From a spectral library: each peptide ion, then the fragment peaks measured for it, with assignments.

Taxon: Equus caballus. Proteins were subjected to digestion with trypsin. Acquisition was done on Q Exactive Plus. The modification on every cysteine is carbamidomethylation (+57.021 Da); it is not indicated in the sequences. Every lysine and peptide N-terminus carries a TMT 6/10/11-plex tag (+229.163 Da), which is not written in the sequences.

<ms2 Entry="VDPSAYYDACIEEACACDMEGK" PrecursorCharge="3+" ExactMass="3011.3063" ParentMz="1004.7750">
<mz>110.07 120.08 133.04 136.08 138.05 141.07 144.07 159.09 167.08 168.07 185.09 186.08 186.15 204.09 227.10 230.17 232.08 246.13 248.18 266.15 279.10 284.16 329.24 343.25 366.14 376.27 433.30 444.26 478.74 506.32 507.26 540.16 562.34 590.29 606.29 674.35 675.62 693.38 699.39 742.47 745.38 746.40 768.40 808.40 862.44 873.43 967.19 968.53 986.53 1025.48 1028.33 1031.52 1032.50 1039.46 1062.53 1140.52 1144.60 1145.59 1199.48 1211.56 1271.52 1281.60 1356.55 2293.75</mz>
<h>77 143 215 622 999 82 163 84 198 404 108 297 87 859 84 651 128 99 377 136 93 171 200 176 119 261 399 317 129 93 333 81 254 76 79 254 76 194 331 81 106 88 93 108 413 112 124 177 199 108 93 336 151 194 83 270 516 146 109 139 114 112 238 106</h>
<label>"" "" "immonium C(cam)" "immonium Y" "" "" "" "" "" "" "" "" "" "" "" "whole tag" "" "" "" "" "" "" "b1" "" "" "y1" "y2" "b2" "" "" "" "" "y3" "" "" "" "" "y4" "b5" "" "" "" "" "y5" "b6" "" "" "" "" "" "" "" "" "y7" "" "b8" "" "" "y8" "b9" "" "" "" ""</label>
</ms2>
Chance of being right: 0.99

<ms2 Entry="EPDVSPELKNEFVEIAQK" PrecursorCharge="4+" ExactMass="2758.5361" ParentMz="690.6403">
<mz>101.07 102.05 103.04 110.07 120.08 133.09 136.08 159.09 166.09 176.16 177.11 183.15 197.13 199.06 201.12 211.14 215.14 227.10 229.12 230.17 248.18 281.11 326.17 331.22 359.21 376.27 448.27 470.77 487.31 489.36 492.25 504.33 544.29 546.30 571.29 575.37 602.44 616.36 643.36 644.36 645.37 670.36 688.45 719.47 727.41 739.38 744.43 757.39 765.37 771.42 772.42 773.42 817.49 848.96 859.51 885.51 886.51 887.51 922.50 972.52 983.48 1036.55 1037.05 1224.66</mz>
<h>210 121 118 183 830 449 162 160 189 150 105 836 136 102 138 444 109 194 224 978 150 140 493 142 444 999 104 113 238 262 369 580 253 283 608 812 158 119 204 297 438 290 202 268 150 156 103 508 108 222 551 904 172 401 132 286 526 618 263 126 145 253 361 127</h>
<label>"immonium Q" "immonium E" "" "" "immonium F" "" "" "" "" "" "" "" "" "" "" "" "" "" "" "whole tag" "" "" "" "a1" "b1" "y1" "" "" "y2-NH3" "" "" "y2" "" "" "b3" "y3" "" "" "" "" "" "b4" "y4" "" "b9^2" "b5-H2O" "" "b5" "" "" "" "" "y5" "b11^2" "" "" "" "" "b12^2" "" "b7" "b14^2" "b14^2 M+1" ""</label>
</ms2>
Chance of being right: 0.99

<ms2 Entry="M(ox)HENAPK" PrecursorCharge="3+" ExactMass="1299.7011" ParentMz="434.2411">
<mz>102.03 102.06 110.07 112.09 116.02 121.04 133.04 138.06 141.07 156.08 175.12 186.15 198.63 211.64 225.64 226.08 230.17 237.17 243.64 244.09 248.18 257.64 285.21 287.19 290.16 308.16 313.21 322.16 329.21 339.17 344.21 347.18 360.19 365.18 366.24 367.23 373.24 376.27 377.20 379.18 401.26 401.76 424.76 438.27 438.76 450.26 473.33 503.27 514.26 536.75 544.36 594.87 645.39 646.39 648.40 669.38</mz>
<h>38 327 950 50 51 44 68 46 44 73 109 50 50 293 69 71 689 230 215 55 448 104 50 44 78 56 91 149 43 54 62 319 96 61 108 59 62 384 103 140 65 999 63 71 59 143 644 59 81 54 84 92 81 79 60 49</h>
<label>"" "immonium E" "immonium H" "" "" "" "" "" "" "" "" "" "" "" "" "" "whole tag" "y2^2" "" "" "" "b2^2" "" "" "" "" "" "b3^2" "" "" "" "" "" "" "" "" "" "y1" "b1" "b4^2" "" "" "" "" "" "b2-CH4SO" "y2" "" "b2" "" "y3" "" "" "" "" ""</label>
</ms2>
Chance of being right: 0.98